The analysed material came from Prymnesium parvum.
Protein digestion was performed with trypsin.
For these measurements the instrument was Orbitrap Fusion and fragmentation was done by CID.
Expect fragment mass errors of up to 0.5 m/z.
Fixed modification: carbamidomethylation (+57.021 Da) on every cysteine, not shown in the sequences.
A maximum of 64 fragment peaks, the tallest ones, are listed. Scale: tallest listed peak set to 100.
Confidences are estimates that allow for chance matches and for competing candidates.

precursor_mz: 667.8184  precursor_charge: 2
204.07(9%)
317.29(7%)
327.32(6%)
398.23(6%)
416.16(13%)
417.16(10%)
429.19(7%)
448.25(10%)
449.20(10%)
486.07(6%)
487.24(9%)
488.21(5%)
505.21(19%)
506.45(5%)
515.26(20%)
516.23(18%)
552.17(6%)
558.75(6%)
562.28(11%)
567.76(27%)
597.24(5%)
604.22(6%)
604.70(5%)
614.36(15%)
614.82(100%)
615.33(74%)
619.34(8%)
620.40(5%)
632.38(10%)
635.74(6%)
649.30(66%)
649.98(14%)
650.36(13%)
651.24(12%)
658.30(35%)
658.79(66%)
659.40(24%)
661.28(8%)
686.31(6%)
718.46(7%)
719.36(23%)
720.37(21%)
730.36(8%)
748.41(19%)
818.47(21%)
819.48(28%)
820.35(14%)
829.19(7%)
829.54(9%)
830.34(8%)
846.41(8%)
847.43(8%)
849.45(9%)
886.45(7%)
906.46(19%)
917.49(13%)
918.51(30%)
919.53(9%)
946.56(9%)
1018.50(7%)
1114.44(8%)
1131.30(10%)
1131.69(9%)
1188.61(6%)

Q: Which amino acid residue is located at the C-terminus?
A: That is lysine (K).

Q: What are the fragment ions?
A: 204.07 y2, 317.29 y3, 448.25 y4, 562.28 y5, 649.30 y6, 748.41 y7, 849.45 y8, 906.46 y9, 567.76 y11(2+), 429.19 b4, 486.07 b5, 686.31 b7, 1018.50 b10, 1131.30 b11, 1188.61 b12, 730.36 y7-H2O, 558.75 y11-H2O(2+), 1114.44 b11-NH3, 632.38 y12(2+) or y6-NH3, 658.79 p-H2O(2+)

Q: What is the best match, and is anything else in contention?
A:
- AENNGTVSNMIGK [0.99]

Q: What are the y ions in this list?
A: y2, y3, y4, y5, y6, y7, y8, y9 and y11.